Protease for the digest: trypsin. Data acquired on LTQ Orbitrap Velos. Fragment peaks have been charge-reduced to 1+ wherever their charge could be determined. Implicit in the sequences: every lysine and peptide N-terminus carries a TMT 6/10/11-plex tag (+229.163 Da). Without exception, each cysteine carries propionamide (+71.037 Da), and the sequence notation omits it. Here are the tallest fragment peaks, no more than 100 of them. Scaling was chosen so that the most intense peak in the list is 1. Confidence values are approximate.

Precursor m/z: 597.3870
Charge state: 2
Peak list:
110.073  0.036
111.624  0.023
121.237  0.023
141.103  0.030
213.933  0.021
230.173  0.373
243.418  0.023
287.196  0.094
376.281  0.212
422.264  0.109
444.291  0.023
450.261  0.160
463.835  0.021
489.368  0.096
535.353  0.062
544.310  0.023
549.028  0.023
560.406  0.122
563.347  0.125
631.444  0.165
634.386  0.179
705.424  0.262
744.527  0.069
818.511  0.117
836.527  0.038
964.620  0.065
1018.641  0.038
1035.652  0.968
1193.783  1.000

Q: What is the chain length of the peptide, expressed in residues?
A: Peptide length = 7 residues.

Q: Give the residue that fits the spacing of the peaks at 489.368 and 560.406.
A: The peaks are 71.038 apart, matching alanine (A) with residue mass 71.037.

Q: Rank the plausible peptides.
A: {"GYLAAIK": "99%"}

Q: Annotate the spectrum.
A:
y1	376.281
y2	489.368
y3	560.406
y4	631.444
y5	744.527
b1	287.196
b2	450.261
b3	563.347
b4	634.386
b5	705.424
b6	818.511
a2	422.264
a3	535.353
precursor	1193.783
tag ion	230.173